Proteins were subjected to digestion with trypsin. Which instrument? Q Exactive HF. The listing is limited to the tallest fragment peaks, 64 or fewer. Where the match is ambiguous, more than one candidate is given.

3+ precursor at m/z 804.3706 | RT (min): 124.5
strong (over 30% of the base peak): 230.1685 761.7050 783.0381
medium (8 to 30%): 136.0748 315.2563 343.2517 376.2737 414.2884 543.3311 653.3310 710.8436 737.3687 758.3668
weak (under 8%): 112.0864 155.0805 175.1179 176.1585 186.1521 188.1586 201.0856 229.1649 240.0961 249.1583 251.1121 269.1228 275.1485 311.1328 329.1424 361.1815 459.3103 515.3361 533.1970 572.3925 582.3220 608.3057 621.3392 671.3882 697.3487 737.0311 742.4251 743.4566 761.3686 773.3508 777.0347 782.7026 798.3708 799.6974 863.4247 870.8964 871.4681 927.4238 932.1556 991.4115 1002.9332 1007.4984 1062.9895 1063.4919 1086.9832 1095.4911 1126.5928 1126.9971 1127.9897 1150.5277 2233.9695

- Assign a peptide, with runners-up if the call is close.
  {"[TMT6plex]-LAEQAERYDDM[Oxidation]ATC[Methylthio]M[Oxidation]K[TMT6plex]": "99%"}

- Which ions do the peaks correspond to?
  783.0381: precursor-CH4SO 3+
230.1685: cleaved tag
710.8436: b10 2+
653.3310: b9 2+
376.2737: y1
136.0748: imm Y
343.2517: b1
543.3311: b3
414.2884: b2
315.2563: a1
927.4238: y6-CH4SO
608.3057: y3-CH4SO
671.3882: b4
742.4251: b5
871.4681: b6
459.3103: y2-CH4SO
311.1328: AEQ-H2O internal
798.3708: precursor-H2O 3+
112.0864: imm R-NH3
515.3361: a3
773.3508: y4
329.1424: AEQ internal

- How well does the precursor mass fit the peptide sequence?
  The m/z should be 804.3754 in theory, so the error is -5.9 ppm.

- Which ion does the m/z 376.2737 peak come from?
  The signal at m/z 376.2737 corresponds to y1, namely the last residue (K), charge 1+.

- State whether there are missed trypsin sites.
  Cleavage was missed after R7, for a total of 1.